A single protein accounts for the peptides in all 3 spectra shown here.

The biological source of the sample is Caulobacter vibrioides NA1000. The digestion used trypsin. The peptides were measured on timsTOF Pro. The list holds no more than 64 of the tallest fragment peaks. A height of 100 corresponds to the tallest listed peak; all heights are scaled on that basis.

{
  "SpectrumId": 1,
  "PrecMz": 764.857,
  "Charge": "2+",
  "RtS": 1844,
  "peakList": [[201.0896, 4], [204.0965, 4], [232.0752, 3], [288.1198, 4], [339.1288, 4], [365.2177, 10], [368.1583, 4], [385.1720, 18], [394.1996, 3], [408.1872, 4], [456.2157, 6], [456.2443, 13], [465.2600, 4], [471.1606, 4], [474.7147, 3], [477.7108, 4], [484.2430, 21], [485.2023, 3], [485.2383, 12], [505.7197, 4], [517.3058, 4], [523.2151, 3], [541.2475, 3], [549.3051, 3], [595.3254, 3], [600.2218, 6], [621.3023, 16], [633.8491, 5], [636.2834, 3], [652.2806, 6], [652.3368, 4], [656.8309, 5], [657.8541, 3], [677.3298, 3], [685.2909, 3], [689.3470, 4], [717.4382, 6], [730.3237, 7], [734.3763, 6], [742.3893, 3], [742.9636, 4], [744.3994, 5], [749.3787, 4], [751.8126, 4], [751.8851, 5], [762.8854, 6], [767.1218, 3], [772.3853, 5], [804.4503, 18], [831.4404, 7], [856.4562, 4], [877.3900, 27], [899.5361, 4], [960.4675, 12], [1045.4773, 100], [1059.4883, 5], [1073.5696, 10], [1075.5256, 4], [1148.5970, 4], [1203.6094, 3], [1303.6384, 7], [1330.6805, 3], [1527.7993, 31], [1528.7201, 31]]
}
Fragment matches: 652.2806 y5 | 877.3900 y7 | 474.7147 y8++ | 1045.4773 y9 | 621.3023 y11++ | 288.1198 b3 | 385.1720 b4 | 484.2430 b5 | 652.3368 b7 | 749.3787 b8 | 456.2443 a5 | 1528.7201 prec | 365.2177 int PVPA
What it could be: {"TGEPVPAPQDMMQK": "99%"}

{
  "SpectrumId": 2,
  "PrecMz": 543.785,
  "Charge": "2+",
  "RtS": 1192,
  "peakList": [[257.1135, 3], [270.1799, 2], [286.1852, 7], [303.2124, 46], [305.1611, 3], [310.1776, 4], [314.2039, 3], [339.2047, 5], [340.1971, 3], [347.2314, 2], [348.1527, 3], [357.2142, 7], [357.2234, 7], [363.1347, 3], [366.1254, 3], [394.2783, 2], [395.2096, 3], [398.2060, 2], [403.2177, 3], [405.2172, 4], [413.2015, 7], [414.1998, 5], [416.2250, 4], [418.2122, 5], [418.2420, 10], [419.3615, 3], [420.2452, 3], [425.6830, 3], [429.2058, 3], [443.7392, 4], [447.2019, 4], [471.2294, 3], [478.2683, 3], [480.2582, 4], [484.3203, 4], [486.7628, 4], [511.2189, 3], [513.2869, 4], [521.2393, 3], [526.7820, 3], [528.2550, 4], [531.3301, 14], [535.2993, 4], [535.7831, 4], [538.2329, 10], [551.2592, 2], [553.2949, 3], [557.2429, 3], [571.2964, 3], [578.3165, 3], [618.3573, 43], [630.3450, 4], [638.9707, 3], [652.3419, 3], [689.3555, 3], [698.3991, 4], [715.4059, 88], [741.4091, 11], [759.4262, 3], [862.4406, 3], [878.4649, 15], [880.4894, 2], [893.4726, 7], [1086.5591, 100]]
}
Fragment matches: 303.2124 y2 | 418.2420 y3 | 531.3301 y4 | 618.3573 y5 | 715.4059 y6 | 878.4649 y7 | 286.1852 y2-NH3 | 538.2329 b5-H2O | 1086.5591 prec | 348.1527 int YPS | 357.2142 int LDK | 413.2015 int PSLD
What it could be: {"(pyro)-QPYPSLDKR": "99%"}

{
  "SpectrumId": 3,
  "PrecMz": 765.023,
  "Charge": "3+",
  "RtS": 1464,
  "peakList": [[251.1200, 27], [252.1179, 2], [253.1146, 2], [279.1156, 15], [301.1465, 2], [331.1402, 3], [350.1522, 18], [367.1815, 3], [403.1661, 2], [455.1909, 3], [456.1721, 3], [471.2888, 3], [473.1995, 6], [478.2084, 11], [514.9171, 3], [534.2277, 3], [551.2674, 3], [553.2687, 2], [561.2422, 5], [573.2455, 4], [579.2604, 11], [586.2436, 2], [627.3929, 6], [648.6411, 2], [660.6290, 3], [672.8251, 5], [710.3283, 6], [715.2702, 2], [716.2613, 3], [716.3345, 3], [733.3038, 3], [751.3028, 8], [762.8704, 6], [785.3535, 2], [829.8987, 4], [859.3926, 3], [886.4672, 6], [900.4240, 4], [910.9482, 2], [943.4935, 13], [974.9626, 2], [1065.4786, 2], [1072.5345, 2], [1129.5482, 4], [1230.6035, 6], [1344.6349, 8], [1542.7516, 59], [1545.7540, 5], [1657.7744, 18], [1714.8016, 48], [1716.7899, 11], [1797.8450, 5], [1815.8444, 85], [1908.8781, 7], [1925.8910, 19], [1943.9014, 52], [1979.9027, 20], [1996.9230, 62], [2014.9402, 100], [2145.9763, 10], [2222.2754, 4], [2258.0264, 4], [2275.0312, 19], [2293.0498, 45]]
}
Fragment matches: 471.2888 y4 | 627.3929 y5 | 886.4672 y8 | 943.4935 y9 | 1072.5345 y10 | 1129.5482 y11 | 1230.6035 y12 | 1344.6349 y13 | 672.8251 y13++ | 1542.7516 y15 | 1657.7744 y16 | 1714.8016 y17 | 1815.8444 y18 | 1943.9014 y19 | 648.6411 y19+++ | 2014.9402 y20 | 2145.9763 y21 | 279.1156 b2 | 350.1522 b3 | 478.2084 b4 | 579.2604 b5 | 751.3028 b7 | 762.8704 y15-H2O++ | 1797.8450 y18-H2O | 1925.8910 y19-H2O | 1996.9230 y20-H2O | 561.2422 b5-H2O | 733.3038 b7-H2O | 251.1200 a2 | 2293.0498 prec | 331.1402 int MAQ
What it could be: {"FMAQTGDPTNTGEGGSDRPNLK": "99%"}

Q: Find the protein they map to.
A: peptidylprolyl isomerase (CCNA_01654, A0A0H3C747).

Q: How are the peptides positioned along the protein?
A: FMAQTGDPTNTGEGGSDRPNLK (90-111), QPYPSLDKR (190-198), TGEPVPAPQDMMQK (217-230).

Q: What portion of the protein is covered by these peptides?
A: 45 of 282 residues covered (16%).